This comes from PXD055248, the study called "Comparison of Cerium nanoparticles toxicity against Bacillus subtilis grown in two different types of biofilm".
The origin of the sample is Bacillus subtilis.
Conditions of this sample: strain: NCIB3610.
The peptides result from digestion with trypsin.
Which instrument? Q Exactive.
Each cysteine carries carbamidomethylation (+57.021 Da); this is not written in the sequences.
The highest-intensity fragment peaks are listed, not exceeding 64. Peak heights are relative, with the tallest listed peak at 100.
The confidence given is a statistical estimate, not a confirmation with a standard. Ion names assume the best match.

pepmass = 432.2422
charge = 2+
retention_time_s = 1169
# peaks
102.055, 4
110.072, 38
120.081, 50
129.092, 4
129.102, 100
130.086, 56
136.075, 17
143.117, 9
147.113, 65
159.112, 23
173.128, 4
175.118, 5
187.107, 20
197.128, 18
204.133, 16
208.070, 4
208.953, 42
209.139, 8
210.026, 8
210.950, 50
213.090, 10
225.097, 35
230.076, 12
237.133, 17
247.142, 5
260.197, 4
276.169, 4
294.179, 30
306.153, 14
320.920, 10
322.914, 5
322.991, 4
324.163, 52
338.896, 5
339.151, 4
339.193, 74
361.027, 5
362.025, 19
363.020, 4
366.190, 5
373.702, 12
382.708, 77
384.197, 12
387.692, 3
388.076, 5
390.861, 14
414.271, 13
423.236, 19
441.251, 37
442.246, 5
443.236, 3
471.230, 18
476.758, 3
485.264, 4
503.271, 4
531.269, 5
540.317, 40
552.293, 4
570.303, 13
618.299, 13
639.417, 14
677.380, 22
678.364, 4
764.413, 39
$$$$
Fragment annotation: {"y1 +K": 147.113, "y2 +F": 294.179, "y3 +F": 441.251, "y4 +V": 540.317, "y5 +H": 677.380, "y5(2+)": 339.193, "y6 +S": 764.413, "y6(2+)": 382.708, "b2 +VS": 187.107, "b3 +H": 324.163, "b4 +V": 423.236, "b5 +F": 570.303, "y1-H2O": 129.102, "y1-NH3": 130.086, "y2-H2O": 276.169, "y6-H2O(2+)": 373.702, "b3-H2O": 306.153, "b5-H2O": 552.293, "a2": 159.112, "internal-HV-CO": 209.139, "internal-SH": 225.097, "internal-HV": 237.133, "internal-VF": 247.142, "internal-HVFF": 531.269, "imm(H)": 110.072, "imm(F)": 120.081}
Hits:
1. VSHVFFK	99%
Explained intensity: 69%
Bond coverage: 6 of 6
Measured neutral mass: 862.470 Da
Stretches of unproven order: none